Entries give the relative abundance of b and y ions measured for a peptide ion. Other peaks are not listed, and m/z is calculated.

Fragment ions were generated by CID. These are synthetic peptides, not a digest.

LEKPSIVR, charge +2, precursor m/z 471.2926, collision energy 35
175.12 2.0 "y1"; 243.13 8.0 "b2"
274.19 1.0 "y2"; 286.18 2.0 "y5++"
350.23 61.0 "y6++"; 371.23 3.0 "b3"
384.24 2.0 "b7++"; 387.27 1.0 "y3"
414.75 18.0 "y7++"; 571.36 100.0 "y5"
699.45 20.0 "y6"; 767.47 2.0 "b7"
828.49 1.0 "y7"

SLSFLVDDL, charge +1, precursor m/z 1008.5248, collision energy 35
362.16 1.0 "y3"; 435.22 3.0 "b4"
461.22 5.0 "y4"; 548.31 26.0 "b5"
574.31 17.0 "y5"; 647.38 48.0 "b6"
721.38 21.0 "y6"; 762.40 36.0 "b7"
808.41 24.0 "y7"; 877.43 100.0 "b8"

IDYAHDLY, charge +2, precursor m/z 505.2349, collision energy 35
182.08 37.0 "y1"; 229.12 23.0 "b2"
295.17 7.0 "y2"; 358.16 4.0 "b6++"
391.18 8.0 "y6++"; 392.18 7.0 "b3"
410.19 2.0 "y3"; 414.70 29.0 "b7++"
448.69 3.0 "y7++"; 463.22 3.0 "b4"
547.25 5.0 "y4"; 600.28 12.0 "b5"
618.29 13.0 "y5"; 715.30 13.0 "b6"
781.35 76.0 "y6"; 828.39 100.0 "b7"
896.38 23.0 "y7"

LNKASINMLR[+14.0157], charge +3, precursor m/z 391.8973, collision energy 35
151.61 1.0 "y2++"; 189.13 19.0 "y1"
214.14 1.0 "b4++"; 217.13 7.0 "y3++"
228.13 19.0 "b2"; 257.65 9.0 "b5++"
274.15 29.0 "y4++"; 302.22 48.0 "y2"
314.19 18.0 "b6++"; 330.70 12.0 "y5++"
356.23 8.0 "b3"; 371.22 17.0 "b7++"
374.21 34.0 "y6++"; 409.73 8.0 "y7++"
427.27 6.0 "b4"; 433.26 58.0 "y3"
436.74 5.0 "b8++"; 473.78 75.0 "y8++"
493.28 5.0 "b9++"; 514.30 22.0 "b5"
530.80 100.0 "y9++"; 547.30 60.0 "y4"
627.38 14.0 "b6"; 660.39 2.0 "y5"
741.43 3.0 "b7"; 818.46 2.0 "y7"

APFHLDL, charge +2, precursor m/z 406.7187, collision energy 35
132.10 10.0 "y1"; 169.10 8.0 "b2"
247.13 9.0 "y2"; 316.17 1.0 "b3"
322.67 1.0 "y5++"; 341.17 31.0 "b6++"
360.21 8.0 "y3"; 371.20 100.0 "y6++"
453.22 4.0 "b4"; 497.27 5.0 "y4"
566.31 10.0 "b5"; 644.34 26.0 "y5"
681.34 31.0 "b6"; 741.39 8.0 "y6"

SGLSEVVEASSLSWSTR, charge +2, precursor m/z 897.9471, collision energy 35
276.17 4.0 "y2"; 363.20 23.0 "y3"
474.22 3.0 "b5"; 549.28 50.0 "y4"
573.29 12.0 "b6"; 611.81 1.0 "y11++"
636.31 100.0 "y5"; 672.36 17.0 "b7"
725.86 2.0 "y13++"; 749.39 30.0 "y6"
769.38 4.0 "y14++"; 801.40 18.0 "b8"
825.92 3.0 "y15++"; 836.43 63.0 "y7"
854.43 22.0 "y16++"; 872.44 40.0 "b9"
923.46 70.0 "y8"; 959.47 30.0 "b10"
994.50 42.0 "y9"; 1046.50 5.0 "b11"
1123.54 58.0 "y10"; 1159.58 16.0 "b12"
1222.61 46.0 "y11"; 1246.62 29.0 "b13"
1321.67 12.0 "y12"; 1432.70 8.0 "b14"
1450.72 2.0 "y13"; 1519.73 5.0 "b15"

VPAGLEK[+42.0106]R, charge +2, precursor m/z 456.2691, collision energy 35
197.13 4.0 "b2"; 268.17 2.0 "b3"
345.22 6.0 "y2"; 358.21 2.0 "y6++"
406.73 100.0 "y7++"; 438.27 3.0 "b5"
474.27 6.0 "y3"; 567.31 3.0 "b6"
587.35 3.0 "y4"; 644.37 13.0 "y5"
715.41 21.0 "y6"; 812.46 4.0 "y7"

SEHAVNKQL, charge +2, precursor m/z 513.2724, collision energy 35
217.08 1.0 "b2"; 260.16 9.0 "y2"
354.14 15.0 "b3"; 383.70 8.0 "b7++"
388.26 6.0 "y3"; 405.24 100.0 "y7++"
425.18 25.0 "b4"; 447.73 34.0 "b8++"
469.76 7.0 "y8++"; 502.30 18.0 "y4"
524.25 18.0 "b5"; 601.37 19.0 "y5"
638.29 10.0 "b6"; 672.40 22.0 "y6"
766.38 42.0 "b7"; 809.46 8.0 "y7"
894.44 1.0 "b8"

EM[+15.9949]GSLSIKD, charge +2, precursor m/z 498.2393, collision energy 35
231.63 1.0 "y4++"; 262.14 57.0 "y2"
277.09 6.0 "b2"; 334.11 1.0 "b3"
375.22 34.0 "y3"; 421.14 3.0 "b4"
431.72 21.0 "b8++"; 433.72 4.0 "y8++"
462.26 100.0 "y4"; 534.22 2.0 "b5"
575.34 30.0 "y5"; 621.25 2.0 "b6"
662.37 9.0 "y6"; 719.39 62.0 "y7"
734.34 9.0 "b7"; 862.43 2.0 "b8"

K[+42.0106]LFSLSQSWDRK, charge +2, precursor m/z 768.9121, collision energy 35
284.20 20.0 "b2"; 303.21 37.0 "y2"
418.24 8.0 "y3"; 431.27 34.0 "b3"
467.26 1.0 "b8++"; 510.27 2.0 "y8++"
518.30 8.0 "b4"; 553.78 6.0 "y9++"
560.30 3.0 "b9++"; 604.32 15.0 "y4"
627.32 60.0 "y10++"; 631.38 7.0 "b5"
683.86 14.0 "y11++"; 691.35 40.0 "y5"
695.86 6.0 "b11++"; 718.41 4.0 "b6"
819.41 22.0 "y6"; 846.47 6.0 "b7"
906.44 100.0 "y7"; 933.50 5.0 "b8"
1019.53 33.0 "y8"; 1106.56 73.0 "y9"
1119.58 2.0 "b9"; 1234.61 34.0 "b10"
1253.63 79.0 "y10"; 1366.71 5.0 "y11"
1390.71 8.0 "b11"